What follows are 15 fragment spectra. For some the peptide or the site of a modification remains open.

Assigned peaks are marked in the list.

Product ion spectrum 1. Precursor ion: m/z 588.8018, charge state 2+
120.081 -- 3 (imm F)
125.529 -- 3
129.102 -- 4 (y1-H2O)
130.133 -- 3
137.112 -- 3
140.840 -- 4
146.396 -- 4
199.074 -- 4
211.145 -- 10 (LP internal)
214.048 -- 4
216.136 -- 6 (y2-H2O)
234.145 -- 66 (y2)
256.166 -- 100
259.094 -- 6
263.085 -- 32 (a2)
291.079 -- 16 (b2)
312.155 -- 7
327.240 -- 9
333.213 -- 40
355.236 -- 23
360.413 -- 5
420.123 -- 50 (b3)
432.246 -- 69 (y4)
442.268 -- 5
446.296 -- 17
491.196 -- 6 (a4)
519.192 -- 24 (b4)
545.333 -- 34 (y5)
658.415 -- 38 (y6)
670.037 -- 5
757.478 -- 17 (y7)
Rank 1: C[+39.9949]FEVLLPTSK
Assignment confidence: 75%
Neutral mass: 1175.589 Da

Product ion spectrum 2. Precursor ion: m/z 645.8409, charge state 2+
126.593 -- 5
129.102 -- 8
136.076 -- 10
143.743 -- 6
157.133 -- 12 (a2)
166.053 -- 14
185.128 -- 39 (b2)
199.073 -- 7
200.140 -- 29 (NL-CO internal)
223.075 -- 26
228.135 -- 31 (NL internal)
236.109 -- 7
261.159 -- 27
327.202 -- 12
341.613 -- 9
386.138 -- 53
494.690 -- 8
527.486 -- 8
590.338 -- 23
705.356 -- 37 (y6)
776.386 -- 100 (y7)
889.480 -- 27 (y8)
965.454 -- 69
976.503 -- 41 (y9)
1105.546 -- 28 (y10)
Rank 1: LAESLADSTNLR with an M+1 precursor
Assignment confidence: 90%
Calculated monoisotopic mass: 1288.6623 Da
Neutral mass: 1289.667 Da (M+1 peak)
Order taken from the database: L1-A2, D7-R12

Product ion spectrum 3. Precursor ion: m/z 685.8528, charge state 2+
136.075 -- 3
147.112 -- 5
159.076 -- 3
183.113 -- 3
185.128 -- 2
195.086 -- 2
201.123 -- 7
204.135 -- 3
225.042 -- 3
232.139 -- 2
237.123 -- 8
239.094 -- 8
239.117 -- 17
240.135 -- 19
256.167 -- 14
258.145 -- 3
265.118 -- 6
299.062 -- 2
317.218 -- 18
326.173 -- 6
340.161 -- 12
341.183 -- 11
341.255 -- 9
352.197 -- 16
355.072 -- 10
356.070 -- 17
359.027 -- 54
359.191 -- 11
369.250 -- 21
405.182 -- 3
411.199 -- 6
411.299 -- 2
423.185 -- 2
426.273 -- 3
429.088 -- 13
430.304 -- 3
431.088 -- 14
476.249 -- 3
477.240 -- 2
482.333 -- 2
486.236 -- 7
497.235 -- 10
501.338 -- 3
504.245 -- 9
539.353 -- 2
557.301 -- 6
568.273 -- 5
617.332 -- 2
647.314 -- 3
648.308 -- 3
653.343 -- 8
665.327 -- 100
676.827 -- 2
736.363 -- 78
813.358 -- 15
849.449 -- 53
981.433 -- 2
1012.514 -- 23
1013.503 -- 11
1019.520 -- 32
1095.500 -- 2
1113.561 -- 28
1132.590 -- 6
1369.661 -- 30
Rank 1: no confident match
Neutral mass: 1369.691 Da

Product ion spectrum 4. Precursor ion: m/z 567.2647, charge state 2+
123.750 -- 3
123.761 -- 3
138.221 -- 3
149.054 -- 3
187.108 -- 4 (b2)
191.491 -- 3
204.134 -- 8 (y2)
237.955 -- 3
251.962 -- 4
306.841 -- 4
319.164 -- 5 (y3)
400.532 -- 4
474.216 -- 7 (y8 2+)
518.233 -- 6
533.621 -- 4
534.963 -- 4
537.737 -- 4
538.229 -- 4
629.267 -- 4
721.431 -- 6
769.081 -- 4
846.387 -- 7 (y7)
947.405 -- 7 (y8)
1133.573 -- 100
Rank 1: VSTNEHFN[+0.9840]GK
Assignment confidence: 55%
Neutral mass: 1132.515 Da

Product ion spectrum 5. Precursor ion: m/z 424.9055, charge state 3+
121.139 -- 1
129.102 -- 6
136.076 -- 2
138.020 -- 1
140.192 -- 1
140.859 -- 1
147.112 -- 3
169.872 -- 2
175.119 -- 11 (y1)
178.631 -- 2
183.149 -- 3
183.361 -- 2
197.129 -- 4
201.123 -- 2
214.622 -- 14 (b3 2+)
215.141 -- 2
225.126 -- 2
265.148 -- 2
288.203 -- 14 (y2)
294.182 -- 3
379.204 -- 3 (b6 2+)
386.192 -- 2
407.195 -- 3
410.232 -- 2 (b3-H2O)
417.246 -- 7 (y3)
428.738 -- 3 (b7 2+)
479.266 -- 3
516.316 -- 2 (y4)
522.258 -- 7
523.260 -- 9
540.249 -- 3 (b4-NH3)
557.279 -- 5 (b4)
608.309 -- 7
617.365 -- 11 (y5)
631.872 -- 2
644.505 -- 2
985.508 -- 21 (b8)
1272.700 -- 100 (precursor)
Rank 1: RRN[+0.9840]EVTVELR
Assignment confidence: 98%
Calculated monoisotopic mass: 1271.6946 Da
Neutral mass: 1271.695 Da
Order taken from the database: R1-N3

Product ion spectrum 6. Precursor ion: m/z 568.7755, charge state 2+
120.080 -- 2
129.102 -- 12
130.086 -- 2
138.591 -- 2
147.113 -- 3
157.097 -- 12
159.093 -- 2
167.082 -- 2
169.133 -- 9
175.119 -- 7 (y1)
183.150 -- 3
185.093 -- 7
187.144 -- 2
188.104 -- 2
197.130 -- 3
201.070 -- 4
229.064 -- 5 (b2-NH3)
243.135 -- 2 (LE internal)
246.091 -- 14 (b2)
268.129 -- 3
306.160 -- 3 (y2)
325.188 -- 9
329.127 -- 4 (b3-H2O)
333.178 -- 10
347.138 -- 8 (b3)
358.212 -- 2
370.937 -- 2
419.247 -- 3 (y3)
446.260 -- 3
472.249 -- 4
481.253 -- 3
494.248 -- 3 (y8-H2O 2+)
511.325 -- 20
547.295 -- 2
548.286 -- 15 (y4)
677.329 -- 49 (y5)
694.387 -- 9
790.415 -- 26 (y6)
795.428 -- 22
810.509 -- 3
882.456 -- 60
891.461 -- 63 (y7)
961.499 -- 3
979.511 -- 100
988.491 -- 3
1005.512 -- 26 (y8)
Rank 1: MNTLEELMR
Assignment confidence: 99%
Calculated monoisotopic mass: 1135.5366 Da
Taxon: Trichoplusia ni
Neutral mass: 1135.536 Da
Order taken from the database: none

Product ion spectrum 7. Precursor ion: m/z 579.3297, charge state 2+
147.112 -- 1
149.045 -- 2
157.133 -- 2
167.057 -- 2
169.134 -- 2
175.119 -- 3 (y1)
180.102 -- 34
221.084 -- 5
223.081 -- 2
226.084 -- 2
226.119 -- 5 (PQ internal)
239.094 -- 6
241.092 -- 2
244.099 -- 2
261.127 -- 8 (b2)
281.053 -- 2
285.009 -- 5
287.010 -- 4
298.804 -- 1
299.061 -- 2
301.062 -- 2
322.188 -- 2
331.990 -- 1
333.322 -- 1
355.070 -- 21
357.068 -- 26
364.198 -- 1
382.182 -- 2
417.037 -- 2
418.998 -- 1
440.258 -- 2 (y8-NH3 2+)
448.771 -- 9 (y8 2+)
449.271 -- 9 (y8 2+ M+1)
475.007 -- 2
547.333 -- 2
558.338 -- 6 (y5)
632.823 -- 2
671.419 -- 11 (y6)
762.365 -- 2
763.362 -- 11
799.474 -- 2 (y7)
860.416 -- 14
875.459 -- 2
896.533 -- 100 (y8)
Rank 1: IM[+15.9949]PQLAQALR with an M+1 precursor
Assignment confidence: 99%
Calculated monoisotopic mass: 1155.6434 Da
Taxon: Trichoplusia ni
Neutral mass: 1156.645 Da (M+1 peak)
Order taken from the database: I1-M2, A6-L9

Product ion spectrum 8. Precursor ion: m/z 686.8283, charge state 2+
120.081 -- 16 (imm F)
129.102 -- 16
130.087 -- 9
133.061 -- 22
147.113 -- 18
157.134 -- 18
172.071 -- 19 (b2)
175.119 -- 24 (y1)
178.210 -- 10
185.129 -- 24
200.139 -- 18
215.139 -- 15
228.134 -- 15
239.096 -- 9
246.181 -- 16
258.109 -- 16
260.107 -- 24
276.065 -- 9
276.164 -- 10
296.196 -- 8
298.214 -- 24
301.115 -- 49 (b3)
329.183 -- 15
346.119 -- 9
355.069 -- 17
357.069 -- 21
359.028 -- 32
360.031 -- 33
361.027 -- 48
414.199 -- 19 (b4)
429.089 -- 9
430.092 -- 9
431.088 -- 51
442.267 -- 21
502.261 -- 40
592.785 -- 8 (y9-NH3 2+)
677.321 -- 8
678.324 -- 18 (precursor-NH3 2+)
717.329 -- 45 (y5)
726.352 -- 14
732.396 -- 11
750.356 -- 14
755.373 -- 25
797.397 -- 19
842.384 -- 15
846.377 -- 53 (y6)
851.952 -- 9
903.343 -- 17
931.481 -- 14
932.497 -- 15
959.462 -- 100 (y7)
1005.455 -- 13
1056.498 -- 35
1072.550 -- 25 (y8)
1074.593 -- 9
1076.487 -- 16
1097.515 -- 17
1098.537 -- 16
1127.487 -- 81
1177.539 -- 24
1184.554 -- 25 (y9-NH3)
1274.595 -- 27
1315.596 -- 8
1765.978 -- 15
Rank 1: [+43.0058]-GAEILEHEFER
Assignment confidence: 65%
Neutral mass: 1371.642 Da

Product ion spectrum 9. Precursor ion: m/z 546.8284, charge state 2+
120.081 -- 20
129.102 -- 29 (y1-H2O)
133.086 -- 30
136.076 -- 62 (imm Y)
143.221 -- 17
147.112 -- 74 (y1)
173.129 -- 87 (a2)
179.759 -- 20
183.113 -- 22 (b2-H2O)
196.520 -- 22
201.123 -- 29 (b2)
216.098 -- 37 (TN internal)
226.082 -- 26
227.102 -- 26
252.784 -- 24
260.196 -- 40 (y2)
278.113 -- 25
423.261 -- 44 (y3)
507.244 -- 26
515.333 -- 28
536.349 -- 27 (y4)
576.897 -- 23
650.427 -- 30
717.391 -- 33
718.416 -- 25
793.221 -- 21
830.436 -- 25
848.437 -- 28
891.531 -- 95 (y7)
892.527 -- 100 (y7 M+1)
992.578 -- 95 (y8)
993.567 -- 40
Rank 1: VTNQLLYLK with an M+1 precursor
Assignment confidence: 99%
Calculated monoisotopic mass: 1090.6386 Da
Taxon: Trichoplusia ni
Neutral mass: 1091.642 Da (M+1 peak)
Order taken from the database: N3-L5

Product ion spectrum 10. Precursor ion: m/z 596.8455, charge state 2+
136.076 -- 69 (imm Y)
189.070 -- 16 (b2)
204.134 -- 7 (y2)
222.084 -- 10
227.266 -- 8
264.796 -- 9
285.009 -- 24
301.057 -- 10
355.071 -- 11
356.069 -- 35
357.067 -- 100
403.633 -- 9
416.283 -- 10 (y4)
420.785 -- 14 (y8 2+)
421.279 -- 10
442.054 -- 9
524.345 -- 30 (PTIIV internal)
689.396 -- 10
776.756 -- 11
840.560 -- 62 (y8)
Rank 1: MGYPTIIVIGK with an M+1 precursor
Assignment confidence: 85%
Calculated monoisotopic mass: 1190.6733 Da
Taxon: Trichoplusia ni
Neutral mass: 1191.676 Da (M+1 peak)
Order taken from the database: M1-G2, P4-I7, V8-I9, G10-K11

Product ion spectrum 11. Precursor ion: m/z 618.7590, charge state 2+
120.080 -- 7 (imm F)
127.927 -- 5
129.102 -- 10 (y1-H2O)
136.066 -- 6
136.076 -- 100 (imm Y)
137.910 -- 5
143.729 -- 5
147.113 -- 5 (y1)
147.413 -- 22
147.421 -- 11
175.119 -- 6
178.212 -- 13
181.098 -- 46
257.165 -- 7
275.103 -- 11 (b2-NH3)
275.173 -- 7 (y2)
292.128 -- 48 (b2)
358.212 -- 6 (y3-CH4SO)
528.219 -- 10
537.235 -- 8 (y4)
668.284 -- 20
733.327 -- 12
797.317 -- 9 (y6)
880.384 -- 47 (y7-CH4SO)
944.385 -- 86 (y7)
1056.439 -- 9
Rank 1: YQFEMDM[+15.9949]QK with an M+1 precursor
Assignment confidence: 95%
Other candidates: YQFEM[+15.9949]DMQK with an M+1 precursor, 5%
The peaks do not settle the modification site.
Calculated monoisotopic mass: 1234.4998 Da
Taxon: Trichoplusia ni
Neutral mass: 1235.503 Da (M+1 peak)
Order taken from the database: Y1-Q2, E4-M5, D6-M7

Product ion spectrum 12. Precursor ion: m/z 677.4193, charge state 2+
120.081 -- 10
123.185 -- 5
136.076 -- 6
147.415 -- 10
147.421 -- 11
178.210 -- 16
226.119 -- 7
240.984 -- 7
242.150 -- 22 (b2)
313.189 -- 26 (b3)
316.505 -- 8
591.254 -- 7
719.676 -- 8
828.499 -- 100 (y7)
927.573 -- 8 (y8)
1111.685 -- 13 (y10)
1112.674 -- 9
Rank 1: IQALVPTILTQR with an M+1 precursor
Assignment confidence: 90%
Calculated monoisotopic mass: 1351.8187 Da
Taxon: Trichoplusia ni
Neutral mass: 1352.824 Da (M+1 peak)
Order taken from the database: I1-Q2, P6-R12

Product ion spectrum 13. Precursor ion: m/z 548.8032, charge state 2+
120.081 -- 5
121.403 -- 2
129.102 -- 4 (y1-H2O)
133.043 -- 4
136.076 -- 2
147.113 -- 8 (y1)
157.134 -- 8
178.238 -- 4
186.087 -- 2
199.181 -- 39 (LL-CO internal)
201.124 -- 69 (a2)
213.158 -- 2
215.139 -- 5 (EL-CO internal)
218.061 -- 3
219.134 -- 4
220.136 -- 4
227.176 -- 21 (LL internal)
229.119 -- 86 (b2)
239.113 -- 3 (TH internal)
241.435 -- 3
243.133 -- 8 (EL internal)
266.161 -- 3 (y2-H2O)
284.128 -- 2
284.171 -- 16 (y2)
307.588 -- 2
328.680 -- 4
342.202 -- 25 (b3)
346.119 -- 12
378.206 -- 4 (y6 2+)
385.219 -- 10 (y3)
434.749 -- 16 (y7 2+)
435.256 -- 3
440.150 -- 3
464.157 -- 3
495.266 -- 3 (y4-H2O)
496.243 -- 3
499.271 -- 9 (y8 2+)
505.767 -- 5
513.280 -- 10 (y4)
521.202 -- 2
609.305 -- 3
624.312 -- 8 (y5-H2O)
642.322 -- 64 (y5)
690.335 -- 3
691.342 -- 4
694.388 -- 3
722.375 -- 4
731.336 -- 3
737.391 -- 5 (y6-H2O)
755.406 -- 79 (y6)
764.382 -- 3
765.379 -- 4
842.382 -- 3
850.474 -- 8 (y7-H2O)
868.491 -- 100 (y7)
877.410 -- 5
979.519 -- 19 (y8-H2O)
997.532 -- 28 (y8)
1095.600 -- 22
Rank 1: VELLEQTHK
Assignment confidence: 99%
Calculated monoisotopic mass: 1095.5924 Da
Taxon: Trichoplusia ni
Neutral mass: 1095.592 Da
Specificity: one end was not made by the enzyme
Order taken from the database: none

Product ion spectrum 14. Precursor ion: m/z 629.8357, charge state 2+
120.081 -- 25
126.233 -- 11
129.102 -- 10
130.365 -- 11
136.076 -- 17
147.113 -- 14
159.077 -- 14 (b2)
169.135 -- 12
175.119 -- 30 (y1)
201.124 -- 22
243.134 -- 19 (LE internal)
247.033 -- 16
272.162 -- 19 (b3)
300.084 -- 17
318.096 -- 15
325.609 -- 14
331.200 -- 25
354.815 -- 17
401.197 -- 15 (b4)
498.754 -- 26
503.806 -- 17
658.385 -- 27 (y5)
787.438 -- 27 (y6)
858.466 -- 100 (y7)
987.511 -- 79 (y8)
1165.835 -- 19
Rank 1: SALEAQ[+0.9840]LEQLR
Assignment confidence: 95%
Calculated monoisotopic mass: 1257.6565 Da
Neutral mass: 1257.657 Da
Order taken from the database: S1-A2, L7-L10

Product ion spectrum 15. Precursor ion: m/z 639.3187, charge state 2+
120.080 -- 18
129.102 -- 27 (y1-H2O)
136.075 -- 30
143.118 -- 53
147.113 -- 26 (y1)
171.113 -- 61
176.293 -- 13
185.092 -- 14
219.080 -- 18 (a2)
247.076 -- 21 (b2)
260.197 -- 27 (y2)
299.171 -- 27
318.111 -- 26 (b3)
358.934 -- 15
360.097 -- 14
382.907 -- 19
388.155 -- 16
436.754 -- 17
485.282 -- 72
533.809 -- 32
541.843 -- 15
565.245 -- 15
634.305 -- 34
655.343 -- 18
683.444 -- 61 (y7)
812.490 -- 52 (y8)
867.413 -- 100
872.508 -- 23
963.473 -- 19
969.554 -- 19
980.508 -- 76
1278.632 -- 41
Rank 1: MDAM[+15.9949]EGPLGVLK with an M+1 precursor
Assignment confidence: 99%
Calculated monoisotopic mass: 1275.6203 Da
Taxon: Trichoplusia ni
Neutral mass: 1276.623 Da (M+1 peak)
Order taken from the database: M1-D2, G6-V10

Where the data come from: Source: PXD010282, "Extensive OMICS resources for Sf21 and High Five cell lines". Species listed for the study: Spodoptera frugiperda and Trichoplusia ni. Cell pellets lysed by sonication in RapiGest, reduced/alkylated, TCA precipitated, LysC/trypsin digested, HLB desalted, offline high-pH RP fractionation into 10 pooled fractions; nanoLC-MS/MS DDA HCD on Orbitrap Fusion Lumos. Digest: trypsin. Charge deconvolution was applied to those fragments whose charge was readable.